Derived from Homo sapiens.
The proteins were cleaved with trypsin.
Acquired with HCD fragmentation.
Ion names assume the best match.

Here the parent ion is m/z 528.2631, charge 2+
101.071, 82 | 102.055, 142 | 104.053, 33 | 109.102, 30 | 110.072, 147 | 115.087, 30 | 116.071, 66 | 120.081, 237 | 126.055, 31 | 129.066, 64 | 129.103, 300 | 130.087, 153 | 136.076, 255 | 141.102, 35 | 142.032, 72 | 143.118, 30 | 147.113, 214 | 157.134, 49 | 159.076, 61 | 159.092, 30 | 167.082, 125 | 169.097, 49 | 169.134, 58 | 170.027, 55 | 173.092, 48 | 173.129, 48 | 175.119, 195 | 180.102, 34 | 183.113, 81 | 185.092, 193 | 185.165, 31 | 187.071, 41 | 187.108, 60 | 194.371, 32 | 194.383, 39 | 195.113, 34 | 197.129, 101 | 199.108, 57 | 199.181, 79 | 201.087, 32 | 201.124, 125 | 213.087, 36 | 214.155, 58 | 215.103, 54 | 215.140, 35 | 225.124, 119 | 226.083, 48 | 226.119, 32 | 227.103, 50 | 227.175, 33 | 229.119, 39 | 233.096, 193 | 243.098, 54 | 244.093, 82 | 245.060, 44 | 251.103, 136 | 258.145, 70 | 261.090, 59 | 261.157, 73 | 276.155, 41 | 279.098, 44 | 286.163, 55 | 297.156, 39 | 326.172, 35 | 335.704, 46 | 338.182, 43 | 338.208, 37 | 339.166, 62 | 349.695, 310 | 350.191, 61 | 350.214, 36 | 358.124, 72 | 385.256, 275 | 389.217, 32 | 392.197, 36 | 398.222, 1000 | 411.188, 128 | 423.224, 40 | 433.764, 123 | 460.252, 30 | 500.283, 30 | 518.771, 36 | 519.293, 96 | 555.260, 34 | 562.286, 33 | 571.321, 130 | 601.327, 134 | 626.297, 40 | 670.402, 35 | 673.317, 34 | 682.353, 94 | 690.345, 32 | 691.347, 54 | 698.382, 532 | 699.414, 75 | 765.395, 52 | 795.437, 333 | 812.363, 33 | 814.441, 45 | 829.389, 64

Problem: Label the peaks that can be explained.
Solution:
| m/z | ion |
|---|---|
| 398.222 | y(7)++ |
| 698.382 | y(6)+ |
| 795.437 | y(7)+ |
| 349.695 | y(6)++ |
| 385.256 | y(3)+ |
| 175.119 | y(1)+ |
| 233.096 | a(2)+ |
| 102.055 | a(1)+ |
| 601.327 | y(5)+ |
| 411.188 | int PPTN[Deamidated] |
| 261.090 | b(2)+ |
| 326.172 | int N[Deamidated]PI |
| 104.053 | immonium M |
| 389.217 | y(7)-H2O++ |
| 500.283 | y(4)+ |

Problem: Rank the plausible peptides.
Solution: EMPPTN[Deamidated]PIR (almost certain, 99%)

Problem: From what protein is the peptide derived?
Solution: 14-3-3 protein sigma (SFN, P31947), residues 161 to 169.